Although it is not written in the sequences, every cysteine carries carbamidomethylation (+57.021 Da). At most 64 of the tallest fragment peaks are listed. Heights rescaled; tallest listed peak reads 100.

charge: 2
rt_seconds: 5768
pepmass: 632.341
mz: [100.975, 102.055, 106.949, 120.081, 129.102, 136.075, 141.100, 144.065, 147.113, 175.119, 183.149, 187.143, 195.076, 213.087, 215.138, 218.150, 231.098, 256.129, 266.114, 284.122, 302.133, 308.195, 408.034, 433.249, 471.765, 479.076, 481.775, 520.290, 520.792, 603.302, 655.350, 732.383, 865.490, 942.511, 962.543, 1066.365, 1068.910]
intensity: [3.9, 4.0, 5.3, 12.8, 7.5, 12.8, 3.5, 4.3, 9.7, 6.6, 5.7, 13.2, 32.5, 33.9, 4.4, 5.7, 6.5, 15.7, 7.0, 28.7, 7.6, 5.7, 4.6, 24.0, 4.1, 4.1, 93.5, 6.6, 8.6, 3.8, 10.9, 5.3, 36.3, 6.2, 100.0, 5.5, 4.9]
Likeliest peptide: (+42.01)-TSAPPLSFFVR
ID confidence: 0.99
Modifications: acetylation on the N-terminus | Elemental formula: C60H90N14O16 | Share of listed intensity explained: 70% | Cleavages seen: 6 of 10 | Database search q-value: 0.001 | From protein: Eukaryotic translation initiation factor 2A (Mp_4g10950, A0AAF6B8M8) | Residues: 2-12 | Observed mass: 1262.667 Da
Explained peaks: y8 = 962.543, y8++ = 481.775, y7 = 865.490, b2-H2O = 213.087, b3-H2O = 284.122, y7++ = 433.249, SAP internal = 256.129, immonium F = 120.081, y5 = 655.350, b3 = 302.133, y1 = 175.119, b2 = 231.098, PPL internal = 308.195, b1 = 144.065

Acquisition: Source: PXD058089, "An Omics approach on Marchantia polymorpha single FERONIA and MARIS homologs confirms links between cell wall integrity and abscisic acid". This one is from Marchantia polymorpha. The sample: run type: fraction series; material: thallus with rhizoids; pooled conditions: Tak-1, Tak-2, Mpfer-1, Mpmri-1; extract: strong cation exchange fractionation; fraction: SCX fraction 6. Peptides were produced with trypsin as the protease. Acquisition: HCD on Q Exactive Plus.